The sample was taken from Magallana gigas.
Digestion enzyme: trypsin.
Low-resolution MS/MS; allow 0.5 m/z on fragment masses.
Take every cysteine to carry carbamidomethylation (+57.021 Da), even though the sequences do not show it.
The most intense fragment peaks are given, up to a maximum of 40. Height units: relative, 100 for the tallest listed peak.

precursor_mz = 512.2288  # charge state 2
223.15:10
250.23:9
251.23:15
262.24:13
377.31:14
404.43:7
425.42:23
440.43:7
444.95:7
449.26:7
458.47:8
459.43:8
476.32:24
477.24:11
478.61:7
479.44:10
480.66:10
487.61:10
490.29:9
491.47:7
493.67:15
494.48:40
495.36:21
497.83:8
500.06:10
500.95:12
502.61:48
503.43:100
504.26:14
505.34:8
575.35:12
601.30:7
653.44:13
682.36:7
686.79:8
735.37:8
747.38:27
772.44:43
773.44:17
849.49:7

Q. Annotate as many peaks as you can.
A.
y2 262.24
y3 377.31
y7++ 425.42
b4 449.26
y4-H2O 458.47
y4 476.32
precursor-H2O++ 503.43
y5 575.35
y6 735.37

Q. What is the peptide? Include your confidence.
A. SSNCVVDSR
Reliability: 99%

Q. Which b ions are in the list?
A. b4.

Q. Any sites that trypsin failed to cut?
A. Missed sites: 0.